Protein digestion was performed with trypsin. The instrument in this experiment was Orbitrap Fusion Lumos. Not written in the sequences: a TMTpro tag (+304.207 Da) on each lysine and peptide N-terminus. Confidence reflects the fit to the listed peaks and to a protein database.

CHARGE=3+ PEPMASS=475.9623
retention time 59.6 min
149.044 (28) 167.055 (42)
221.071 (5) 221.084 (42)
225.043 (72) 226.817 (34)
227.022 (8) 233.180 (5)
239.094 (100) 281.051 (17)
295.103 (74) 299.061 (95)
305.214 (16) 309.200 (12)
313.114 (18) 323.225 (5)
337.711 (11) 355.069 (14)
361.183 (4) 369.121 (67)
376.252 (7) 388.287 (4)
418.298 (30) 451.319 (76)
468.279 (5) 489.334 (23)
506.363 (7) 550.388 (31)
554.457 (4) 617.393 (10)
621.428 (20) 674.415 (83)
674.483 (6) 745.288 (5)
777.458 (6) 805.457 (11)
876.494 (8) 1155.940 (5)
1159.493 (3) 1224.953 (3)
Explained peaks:
451.319,y1
550.388,y2
621.428,y3
418.298,b1
489.334,b2
617.393,b3
674.415,b4
805.457,b5
876.494,b6
777.458,a5
305.214,cleaved tag
Peptide call: LAQGMAVK
P(correct): 0.99
PTMs: only the fixed ones
Elemental formula: C51[13C]14H114N12[15N]4O16S
Precursor error: -1.4 ppm
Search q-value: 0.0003
Measured neutral mass: 1424.865 Da
Residues whose order the peaks leave open: none